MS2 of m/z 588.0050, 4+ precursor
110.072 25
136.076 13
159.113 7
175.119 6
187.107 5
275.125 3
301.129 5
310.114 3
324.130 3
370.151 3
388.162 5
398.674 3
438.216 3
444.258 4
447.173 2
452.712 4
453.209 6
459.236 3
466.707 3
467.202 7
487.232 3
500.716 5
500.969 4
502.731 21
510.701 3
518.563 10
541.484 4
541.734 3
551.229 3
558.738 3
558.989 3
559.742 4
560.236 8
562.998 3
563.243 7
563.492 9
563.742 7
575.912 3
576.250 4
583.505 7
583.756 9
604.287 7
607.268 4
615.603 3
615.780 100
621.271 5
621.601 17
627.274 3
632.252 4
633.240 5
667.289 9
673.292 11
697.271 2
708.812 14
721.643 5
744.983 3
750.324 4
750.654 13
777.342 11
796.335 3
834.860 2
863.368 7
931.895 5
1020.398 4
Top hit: VSYHHGN[Deamidated]HADPEERDC[Carbamidomethyl]PTAR (confidence 0.99)
PTMs: deamidation on N7 and carbamidomethylation on C16 | Molecular formula: C96H141N33O35S | Calculated monoisotopic mass: 2347.9989 Da | Error: -3.4 ppm | Intensity explained: 89% | From protein: Peroxisomal sarcosine oxidase (PIPOX, Q9P0Z9) | Protein's organism: Homo sapiens | Order not shown by the fragments: A9-D10, P11-E12, R14-D15, P17-A19
Peak annotations:
110.072 25 imm(H)
136.076 13 imm(Y)
159.113 7 a2
175.119 6 y1
187.107 5 b2
275.125 3 int HH
301.129 5 int YH
310.114 3 int HGN[Deamidated]
324.130 3 int N[Deamidated]HA
370.151 3 int SYH-H2O
388.162 5 int SYH
398.674 3 b7²⁺
438.216 3 y7²⁺
444.258 4 y4
447.173 2 int HHGN[Deamidated]
452.712 4 ?
453.209 6 ?
459.236 3 a4
466.707 3 ?
467.202 7 b8²⁺
487.232 3 b4
500.716 5 y17⁴⁺
500.969 4 y17⁴⁺+i
502.731 21 y8²⁺
510.701 3 ?
518.563 10 y13³⁺
541.484 4 y18⁴⁺
541.734 3 y18⁴⁺+i
551.229 3 b10-H2O²⁺
558.738 3 y9-NH3²⁺
558.989 3 ?
559.742 4 ?
560.236 8 b10²⁺
562.998 3 ?
563.243 7 y19⁴⁺
563.492 9 y19⁴⁺+i
563.742 7 y19⁴⁺+2i
575.912 3 y15³⁺
576.250 4 y15³⁺+i
583.505 7 precursor-H2O⁴⁺
583.756 9 precursor-NH3⁴⁺
604.287 7 y5
607.268 4 y10-NH3²⁺
615.603 3 ?
615.780 100 y10²⁺
621.271 5 ?
621.601 17 y16³⁺
627.274 3 int PEERD
632.252 4 ?
633.240 5 ?
667.289 9 y17³⁺
673.292 11 b12²⁺
697.271 2 ?
708.812 14 y12²⁺
721.643 5 y18³⁺
744.983 3 ?
750.324 4 ?
750.654 13 y19³⁺
777.342 11 y13²⁺
796.335 3 b7
834.860 2 y14²⁺
863.368 7 y15²⁺
931.895 5 y16²⁺
1020.398 4 ?

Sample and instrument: Sample from Homo sapiens. Sample conditions: method: Q Exactive, LC-MS/MS. Digestion enzyme: trypsin. The peptide ions were fragmented by HCD.